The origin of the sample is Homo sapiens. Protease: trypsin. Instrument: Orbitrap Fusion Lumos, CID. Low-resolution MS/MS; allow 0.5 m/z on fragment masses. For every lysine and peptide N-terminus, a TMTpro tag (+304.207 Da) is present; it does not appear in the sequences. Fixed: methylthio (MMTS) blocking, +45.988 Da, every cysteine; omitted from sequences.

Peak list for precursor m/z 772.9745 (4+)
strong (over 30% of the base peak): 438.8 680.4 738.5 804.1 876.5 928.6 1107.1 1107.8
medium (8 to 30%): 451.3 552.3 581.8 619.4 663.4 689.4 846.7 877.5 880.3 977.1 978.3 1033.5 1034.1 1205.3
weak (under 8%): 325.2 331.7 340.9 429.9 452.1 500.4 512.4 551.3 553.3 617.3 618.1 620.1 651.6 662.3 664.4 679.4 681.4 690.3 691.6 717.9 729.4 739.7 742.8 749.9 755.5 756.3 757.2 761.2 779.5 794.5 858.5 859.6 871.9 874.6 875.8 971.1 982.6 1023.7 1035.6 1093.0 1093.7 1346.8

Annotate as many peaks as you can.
{"y1 +K": 451.3, "y2 +T": 552.3, "y3 +Q": 680.4, "y3++": 340.9, "y4 +V": 779.5, "y5 +P": 876.5, "y5++": 438.8, "y6 +F": 1023.7, "y6++": 512.4, "y8++ +PL": 617.3, "y9 +I": 1346.8, "b8++": 928.6, "b8+++": 619.4, "b9++ +P": 977.1, "b10++ +L": 1033.5, "b10+++": 689.4, "b11++ +F": 1107.1, "b11+++": 738.5, "b13++ +PV": 1205.3, "b13+++": 804.1, "b14+++ +Q": 846.7, "b15+++ +T": 880.3, "y3-NH3": 663.4, "y5-H2O": 858.5, "y1 M+1": 452.1, "y2 M+1": 553.3, "y3-NH3 M+1": 664.4, "y3 M+1": 681.4, "y5 M+1": 877.5}

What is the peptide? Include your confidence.
TLKKDEDIPLFPVQTK (almost certain, 99%)

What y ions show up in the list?
y1, y2, y3, y4, y5, y6, y8 and y9.

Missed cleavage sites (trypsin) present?
Cleavage did not occur after K3 and K4; the total is 2.

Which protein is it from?
ATP-dependent RNA helicase DDX24 (DDX24, Q9GZR7), residues 705 to 720.

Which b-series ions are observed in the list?
b8, b9, b10, b11, b13, b14 and b15.